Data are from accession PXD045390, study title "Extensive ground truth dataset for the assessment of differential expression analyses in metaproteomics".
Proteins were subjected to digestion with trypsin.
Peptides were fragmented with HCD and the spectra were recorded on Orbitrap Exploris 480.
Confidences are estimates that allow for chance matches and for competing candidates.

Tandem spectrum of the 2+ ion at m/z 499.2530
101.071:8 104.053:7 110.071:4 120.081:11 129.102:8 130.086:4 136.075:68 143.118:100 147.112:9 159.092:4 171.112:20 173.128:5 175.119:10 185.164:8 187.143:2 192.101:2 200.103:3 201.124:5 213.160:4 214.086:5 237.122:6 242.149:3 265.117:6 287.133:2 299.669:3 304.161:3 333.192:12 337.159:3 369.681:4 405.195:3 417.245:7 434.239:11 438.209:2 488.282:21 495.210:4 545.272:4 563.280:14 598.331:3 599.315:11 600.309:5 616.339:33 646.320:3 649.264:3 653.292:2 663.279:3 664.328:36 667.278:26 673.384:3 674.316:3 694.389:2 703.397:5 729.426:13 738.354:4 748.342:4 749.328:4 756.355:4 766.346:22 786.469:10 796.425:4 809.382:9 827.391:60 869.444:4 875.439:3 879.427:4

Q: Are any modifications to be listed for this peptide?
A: No modification to report.

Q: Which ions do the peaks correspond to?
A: 129.102 (y1-H2O) | 130.086 (y1-NH3) | 136.075 (immonium Y) | 143.118 (a2) | 147.112 (y1) | 159.092 (immonium W) | 171.112 (b2) | 237.122 (int(YT-CO)) | 265.117 (int(YT)) | 333.192 (y2) | 405.195 (y6-H2O(2+)) | 434.239 (y3) | 495.210 (int(YTET)) | 545.272 (y4-H2O) | 563.280 (y4) | 646.320 (y5-H2O) | 664.328 (y5) | 809.382 (y6-H2O) | 827.391 (y6)

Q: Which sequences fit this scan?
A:
* GLYTETWK (secure, 99%)
Probable second peptide in the scan: AGAHTNDVIQALER/3 at m/z 498.93, with 175.119 (y1) | 200.103 (b3) | 304.161 (y2) | 337.159 (b4) | 417.245 (y3) | 438.209 (b5) | 488.282 (y4) | 616.339 (y5) | 667.278 (b7) | 729.426 (y6) | 766.346 (b8) | 879.427 (b9)